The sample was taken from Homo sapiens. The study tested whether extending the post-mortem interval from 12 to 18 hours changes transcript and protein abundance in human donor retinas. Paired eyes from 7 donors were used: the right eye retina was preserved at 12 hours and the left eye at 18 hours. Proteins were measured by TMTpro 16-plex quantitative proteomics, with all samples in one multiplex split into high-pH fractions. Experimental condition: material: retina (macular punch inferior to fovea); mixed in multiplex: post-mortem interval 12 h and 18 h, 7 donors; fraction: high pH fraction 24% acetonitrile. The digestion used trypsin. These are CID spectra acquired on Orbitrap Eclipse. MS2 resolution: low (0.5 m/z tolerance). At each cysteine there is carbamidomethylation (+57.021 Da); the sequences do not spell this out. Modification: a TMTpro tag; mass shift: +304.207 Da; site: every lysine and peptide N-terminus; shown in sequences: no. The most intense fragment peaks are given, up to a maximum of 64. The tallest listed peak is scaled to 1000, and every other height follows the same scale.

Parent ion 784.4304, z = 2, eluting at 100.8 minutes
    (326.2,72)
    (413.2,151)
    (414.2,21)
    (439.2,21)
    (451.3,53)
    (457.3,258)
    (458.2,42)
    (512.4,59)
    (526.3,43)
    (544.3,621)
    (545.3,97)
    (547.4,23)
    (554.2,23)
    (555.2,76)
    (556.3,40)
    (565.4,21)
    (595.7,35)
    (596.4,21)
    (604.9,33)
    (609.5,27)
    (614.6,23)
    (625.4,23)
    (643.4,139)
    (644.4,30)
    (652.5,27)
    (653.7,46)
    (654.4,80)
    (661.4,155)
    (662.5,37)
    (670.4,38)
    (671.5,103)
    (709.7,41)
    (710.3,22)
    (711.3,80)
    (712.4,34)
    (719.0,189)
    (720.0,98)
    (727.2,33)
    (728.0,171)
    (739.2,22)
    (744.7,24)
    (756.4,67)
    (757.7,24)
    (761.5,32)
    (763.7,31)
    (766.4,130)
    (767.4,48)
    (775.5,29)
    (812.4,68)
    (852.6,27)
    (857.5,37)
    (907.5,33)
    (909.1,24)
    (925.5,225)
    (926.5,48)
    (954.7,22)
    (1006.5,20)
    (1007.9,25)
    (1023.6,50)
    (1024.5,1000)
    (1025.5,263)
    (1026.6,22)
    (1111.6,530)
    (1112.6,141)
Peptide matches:
1) DSGFTIVSPLDI (highly likely, 90%)
Mods: only the fixed ones
Theoretical neutral mass: 1566.8466 Da
Share of listed intensity explained: 63%
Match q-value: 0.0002
Taxon: Homo sapiens
Residues the ladder does not order: D1-F4, P9-I12
Matched peaks:
1024.5	b7
544.3	y5
1111.6	b8
1025.5	b7 iso1
457.3	y4
925.5	b6
1112.6	b8 iso1
643.4	y6
545.3	y5 iso1
711.3	b4
812.4	b5
756.4	y7
926.5	b6 iso1
526.3	y5-H2O
458.2	y4 iso1
857.5	y8
712.4	b4 iso1
907.5	b6-H2O
644.4	y6 iso1
625.4	y6-H2O
1006.5	b7-H2O